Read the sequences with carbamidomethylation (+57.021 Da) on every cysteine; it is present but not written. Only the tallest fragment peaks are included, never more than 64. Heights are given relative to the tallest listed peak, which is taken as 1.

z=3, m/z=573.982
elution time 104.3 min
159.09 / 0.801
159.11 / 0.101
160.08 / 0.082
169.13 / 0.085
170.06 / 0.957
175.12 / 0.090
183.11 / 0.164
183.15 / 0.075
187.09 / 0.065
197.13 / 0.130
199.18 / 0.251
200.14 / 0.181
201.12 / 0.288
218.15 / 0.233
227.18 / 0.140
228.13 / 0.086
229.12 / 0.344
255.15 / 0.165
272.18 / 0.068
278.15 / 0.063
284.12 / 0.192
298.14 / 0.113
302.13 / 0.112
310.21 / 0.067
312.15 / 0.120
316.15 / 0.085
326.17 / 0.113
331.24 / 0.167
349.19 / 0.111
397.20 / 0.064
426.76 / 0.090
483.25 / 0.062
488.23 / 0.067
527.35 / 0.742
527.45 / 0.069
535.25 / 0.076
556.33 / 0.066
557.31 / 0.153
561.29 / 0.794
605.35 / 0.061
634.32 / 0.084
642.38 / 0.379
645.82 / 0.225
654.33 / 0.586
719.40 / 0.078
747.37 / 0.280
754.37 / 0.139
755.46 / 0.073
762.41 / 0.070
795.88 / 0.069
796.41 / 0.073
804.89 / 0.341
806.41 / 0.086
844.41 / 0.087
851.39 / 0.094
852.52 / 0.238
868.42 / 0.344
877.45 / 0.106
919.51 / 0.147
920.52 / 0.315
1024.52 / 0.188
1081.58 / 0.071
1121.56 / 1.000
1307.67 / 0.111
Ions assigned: no ion series assigned
Assignment: no confident match

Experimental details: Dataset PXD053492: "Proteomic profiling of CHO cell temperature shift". In terms of species, the sample is from Cricetulus griseus. The sample: strain: CHO-K1 (monoclonal antibody producing); material: cells; medium: SFM-II; treatment: 37 °C (no shift). Cleavage enzyme: trypsin. These are HCD spectra acquired on Orbitrap Eclipse.